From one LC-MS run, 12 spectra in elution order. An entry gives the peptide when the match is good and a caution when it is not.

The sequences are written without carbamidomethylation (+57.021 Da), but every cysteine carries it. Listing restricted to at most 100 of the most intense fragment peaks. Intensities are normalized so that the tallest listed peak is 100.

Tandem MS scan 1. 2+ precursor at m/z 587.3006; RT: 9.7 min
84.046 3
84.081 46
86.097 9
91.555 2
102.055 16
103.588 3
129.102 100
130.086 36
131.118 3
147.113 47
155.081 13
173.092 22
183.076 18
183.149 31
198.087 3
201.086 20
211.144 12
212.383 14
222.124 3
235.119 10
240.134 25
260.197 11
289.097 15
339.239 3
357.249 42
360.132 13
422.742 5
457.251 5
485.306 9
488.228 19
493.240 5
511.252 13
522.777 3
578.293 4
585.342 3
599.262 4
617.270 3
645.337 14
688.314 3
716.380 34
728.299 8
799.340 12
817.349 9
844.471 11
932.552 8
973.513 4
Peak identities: -
Candidate peptides: unidentified

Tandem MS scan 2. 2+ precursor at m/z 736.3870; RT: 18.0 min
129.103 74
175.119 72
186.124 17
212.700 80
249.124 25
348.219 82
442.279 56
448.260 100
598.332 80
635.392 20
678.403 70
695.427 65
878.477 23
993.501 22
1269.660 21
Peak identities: -
Candidate peptides: no reliable match

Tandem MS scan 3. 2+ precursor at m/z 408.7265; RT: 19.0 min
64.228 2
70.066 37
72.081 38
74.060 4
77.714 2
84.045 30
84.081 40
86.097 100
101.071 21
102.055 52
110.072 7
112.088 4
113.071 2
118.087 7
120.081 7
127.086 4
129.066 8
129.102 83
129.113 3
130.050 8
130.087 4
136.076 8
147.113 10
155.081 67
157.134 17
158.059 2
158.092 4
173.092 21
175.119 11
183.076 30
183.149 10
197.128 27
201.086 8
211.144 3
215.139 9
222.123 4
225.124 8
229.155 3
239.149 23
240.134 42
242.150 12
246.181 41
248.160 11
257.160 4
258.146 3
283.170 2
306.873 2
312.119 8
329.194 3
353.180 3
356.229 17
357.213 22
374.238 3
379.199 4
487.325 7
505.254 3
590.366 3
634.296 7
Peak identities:
y1	118.087
y2	246.181
y3	374.238
y4	487.325
b2	201.086
y2-17	229.155
y3-18	356.229
y3-17	357.213
b2-18	183.076
b3-18	312.119
a1	102.055
a2	173.092
Imm-V	72.081
Imm-E-18	84.045
Imm-K-17	84.081
Imm-L/I	86.097
Imm-Q	101.071
Candidate peptides: {"EAEIQKV": "85%", "another sequence or form": "15%"}

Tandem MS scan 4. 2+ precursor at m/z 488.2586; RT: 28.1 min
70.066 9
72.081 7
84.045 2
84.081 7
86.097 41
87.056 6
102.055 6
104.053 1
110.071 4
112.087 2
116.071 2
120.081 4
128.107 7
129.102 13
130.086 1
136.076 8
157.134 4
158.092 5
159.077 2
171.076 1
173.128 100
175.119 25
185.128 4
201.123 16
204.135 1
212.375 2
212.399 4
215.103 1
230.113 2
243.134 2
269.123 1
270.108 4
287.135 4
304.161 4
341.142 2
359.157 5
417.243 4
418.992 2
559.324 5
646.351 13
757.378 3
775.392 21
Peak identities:
y1	175.119
y2	304.161
y3	417.243
y5	559.324
y6	646.351
y7	775.392
b2	201.123
y1-17	158.092
y2-17	287.135
y7-18	757.378
a2	173.128
internal AI-28	157.134
internal SA	159.077
internal AI	185.128
internal SAA	230.113
internal IE	243.134
internal ESAA	359.157
Imm-E-18	84.045
Imm-L/I	86.097
Imm-E	102.055
Imm-R-17	112.087
Candidate peptides: {"SIESAAIER": "90%"}

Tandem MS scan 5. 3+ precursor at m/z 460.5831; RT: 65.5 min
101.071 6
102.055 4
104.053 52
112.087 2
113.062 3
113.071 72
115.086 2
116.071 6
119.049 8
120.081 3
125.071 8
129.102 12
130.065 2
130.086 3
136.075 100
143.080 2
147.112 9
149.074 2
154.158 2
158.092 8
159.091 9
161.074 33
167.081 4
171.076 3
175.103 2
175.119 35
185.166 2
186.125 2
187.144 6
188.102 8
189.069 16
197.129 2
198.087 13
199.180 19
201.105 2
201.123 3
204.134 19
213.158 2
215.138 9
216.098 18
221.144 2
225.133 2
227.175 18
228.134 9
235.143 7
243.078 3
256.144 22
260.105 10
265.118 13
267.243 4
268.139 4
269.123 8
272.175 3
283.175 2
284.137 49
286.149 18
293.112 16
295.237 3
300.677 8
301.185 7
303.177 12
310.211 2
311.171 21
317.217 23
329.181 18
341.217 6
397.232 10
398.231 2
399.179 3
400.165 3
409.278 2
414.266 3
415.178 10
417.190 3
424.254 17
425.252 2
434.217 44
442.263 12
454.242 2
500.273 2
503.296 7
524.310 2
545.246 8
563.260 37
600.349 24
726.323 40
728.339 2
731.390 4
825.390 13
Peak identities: -
Candidate peptides: none found

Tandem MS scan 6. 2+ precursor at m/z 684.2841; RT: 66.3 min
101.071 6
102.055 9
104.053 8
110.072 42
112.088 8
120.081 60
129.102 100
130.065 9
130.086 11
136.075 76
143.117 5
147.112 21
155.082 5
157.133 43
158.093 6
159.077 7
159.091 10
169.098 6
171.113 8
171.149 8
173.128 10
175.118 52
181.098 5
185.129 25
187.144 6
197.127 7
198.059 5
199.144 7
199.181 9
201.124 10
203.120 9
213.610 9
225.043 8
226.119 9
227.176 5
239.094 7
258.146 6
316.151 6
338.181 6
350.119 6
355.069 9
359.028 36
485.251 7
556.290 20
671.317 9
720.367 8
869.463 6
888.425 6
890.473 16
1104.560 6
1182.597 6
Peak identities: -
Candidate peptides: no reliable match

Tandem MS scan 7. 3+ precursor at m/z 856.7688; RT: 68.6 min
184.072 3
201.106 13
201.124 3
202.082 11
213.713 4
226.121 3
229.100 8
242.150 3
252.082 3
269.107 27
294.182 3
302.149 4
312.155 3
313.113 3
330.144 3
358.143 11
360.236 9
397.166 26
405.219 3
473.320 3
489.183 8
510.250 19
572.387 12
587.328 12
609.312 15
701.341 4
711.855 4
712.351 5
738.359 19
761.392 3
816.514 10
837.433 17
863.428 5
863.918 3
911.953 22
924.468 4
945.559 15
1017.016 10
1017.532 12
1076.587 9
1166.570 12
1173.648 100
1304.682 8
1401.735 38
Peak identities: -
Candidate peptides: no peptide assigned

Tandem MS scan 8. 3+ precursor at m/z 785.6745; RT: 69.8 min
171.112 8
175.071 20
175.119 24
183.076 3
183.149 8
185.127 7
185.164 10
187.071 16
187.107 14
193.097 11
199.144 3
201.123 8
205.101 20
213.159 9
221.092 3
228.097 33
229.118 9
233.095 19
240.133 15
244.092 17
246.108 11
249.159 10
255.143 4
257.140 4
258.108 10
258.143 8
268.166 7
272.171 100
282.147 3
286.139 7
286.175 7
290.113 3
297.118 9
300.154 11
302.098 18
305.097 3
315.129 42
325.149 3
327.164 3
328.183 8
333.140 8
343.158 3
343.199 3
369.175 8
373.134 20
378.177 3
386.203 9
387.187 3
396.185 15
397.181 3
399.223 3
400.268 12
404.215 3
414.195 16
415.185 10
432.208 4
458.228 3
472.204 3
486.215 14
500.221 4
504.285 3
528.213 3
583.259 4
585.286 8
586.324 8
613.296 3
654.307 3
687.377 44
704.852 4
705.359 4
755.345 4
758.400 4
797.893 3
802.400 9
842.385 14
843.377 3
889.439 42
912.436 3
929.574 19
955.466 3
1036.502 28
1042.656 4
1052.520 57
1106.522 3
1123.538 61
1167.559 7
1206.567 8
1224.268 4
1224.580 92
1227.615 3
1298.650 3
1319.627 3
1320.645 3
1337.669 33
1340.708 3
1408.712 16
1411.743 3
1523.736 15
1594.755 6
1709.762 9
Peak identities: -
Candidate peptides: no reliable match

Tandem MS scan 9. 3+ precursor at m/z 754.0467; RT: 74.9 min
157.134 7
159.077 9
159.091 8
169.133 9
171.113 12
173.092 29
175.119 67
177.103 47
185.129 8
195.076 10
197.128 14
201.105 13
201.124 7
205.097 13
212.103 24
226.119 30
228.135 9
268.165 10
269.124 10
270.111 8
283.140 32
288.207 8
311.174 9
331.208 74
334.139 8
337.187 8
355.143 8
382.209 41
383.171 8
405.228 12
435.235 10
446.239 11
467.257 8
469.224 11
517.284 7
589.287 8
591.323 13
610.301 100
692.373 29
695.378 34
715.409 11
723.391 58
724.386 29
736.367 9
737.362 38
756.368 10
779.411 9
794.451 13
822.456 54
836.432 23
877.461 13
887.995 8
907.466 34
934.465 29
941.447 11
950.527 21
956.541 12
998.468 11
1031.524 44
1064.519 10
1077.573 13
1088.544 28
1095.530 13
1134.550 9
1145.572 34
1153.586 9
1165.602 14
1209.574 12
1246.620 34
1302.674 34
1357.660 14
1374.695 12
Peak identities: -
Candidate peptides: unknown

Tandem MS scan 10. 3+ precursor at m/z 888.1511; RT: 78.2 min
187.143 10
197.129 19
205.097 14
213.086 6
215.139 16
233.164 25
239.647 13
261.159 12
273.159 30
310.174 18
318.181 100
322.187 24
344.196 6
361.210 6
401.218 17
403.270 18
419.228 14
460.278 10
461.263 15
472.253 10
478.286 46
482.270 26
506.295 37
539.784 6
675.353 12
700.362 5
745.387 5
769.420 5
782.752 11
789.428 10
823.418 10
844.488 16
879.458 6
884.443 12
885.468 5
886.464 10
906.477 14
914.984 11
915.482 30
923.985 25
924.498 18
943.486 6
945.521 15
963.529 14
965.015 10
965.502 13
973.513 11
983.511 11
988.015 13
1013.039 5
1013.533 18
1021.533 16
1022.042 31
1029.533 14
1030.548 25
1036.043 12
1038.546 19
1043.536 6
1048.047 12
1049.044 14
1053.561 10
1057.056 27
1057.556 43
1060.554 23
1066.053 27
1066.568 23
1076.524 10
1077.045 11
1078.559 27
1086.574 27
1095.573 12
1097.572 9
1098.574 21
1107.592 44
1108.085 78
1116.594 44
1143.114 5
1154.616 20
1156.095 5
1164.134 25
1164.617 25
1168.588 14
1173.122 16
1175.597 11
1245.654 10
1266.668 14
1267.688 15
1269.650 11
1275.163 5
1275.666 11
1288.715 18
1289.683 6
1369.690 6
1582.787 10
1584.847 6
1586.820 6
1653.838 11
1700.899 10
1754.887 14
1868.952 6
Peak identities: -
Candidate peptides: no reliable match

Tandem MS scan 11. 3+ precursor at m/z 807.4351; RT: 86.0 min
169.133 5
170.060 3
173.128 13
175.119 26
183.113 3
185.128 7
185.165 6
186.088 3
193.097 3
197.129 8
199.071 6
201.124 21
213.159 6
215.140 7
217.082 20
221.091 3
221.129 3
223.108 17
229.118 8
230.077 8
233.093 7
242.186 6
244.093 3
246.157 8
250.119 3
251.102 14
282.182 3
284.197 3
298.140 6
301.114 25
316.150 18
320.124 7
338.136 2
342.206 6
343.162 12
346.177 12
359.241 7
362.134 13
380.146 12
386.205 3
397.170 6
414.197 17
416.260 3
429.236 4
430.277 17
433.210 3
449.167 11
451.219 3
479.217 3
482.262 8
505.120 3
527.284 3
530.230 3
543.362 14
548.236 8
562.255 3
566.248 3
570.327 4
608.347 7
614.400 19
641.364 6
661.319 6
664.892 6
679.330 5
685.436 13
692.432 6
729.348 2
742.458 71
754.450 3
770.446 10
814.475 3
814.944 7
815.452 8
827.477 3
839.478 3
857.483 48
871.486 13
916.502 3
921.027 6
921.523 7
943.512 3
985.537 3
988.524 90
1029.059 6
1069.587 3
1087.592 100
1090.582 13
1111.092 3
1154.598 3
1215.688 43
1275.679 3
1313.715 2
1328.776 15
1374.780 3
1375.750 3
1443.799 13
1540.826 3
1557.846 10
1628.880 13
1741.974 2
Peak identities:
y1	175.119
y2	246.157
y3	359.241
y4	430.277
y5	543.362
y6	614.400
y7	685.436
y8	742.458
y9	857.483
y20(2+)	1029.059
b2	201.124
y9-18	839.478
b2-18	183.113
b3-18	346.177
a2	173.128
internal DGA	244.093
internal VLA	284.197
internal AND	301.114
internal NDL	343.162
internal LAND	414.197
Candidate peptides: {"LSYAEVLANDLKVM(ox)DGAAIALAR": "99%"}

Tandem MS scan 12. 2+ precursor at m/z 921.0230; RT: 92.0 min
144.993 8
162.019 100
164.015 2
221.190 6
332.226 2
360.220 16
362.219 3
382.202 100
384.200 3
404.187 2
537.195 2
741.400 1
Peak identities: -
Candidate peptides: unknown

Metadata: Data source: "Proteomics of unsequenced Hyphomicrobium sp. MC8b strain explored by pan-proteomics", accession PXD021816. Organism(s): Hyphomicrobium sp. MC8b. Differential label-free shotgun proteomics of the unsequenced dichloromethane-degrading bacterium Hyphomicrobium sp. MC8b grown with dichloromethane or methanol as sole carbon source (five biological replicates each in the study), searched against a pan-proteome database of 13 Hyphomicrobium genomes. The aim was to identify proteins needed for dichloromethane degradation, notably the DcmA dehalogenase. Cell pellets lysed in LDS buffer with bead beating; short SDS-PAGE, single gel band in-gel trypsin digestion; nanoLC C18 90-min gradient on Q Exactive HF, Top20 data-dependent HCD, label-free quantification. Recorded for this sample: strain: MC8b; material: cells; medium: mineral minimal medium; time: exponential phase; genome: PRJEB40967. The proteins underwent trypsin digestion. The mass spectrometer was Q Exactive HF.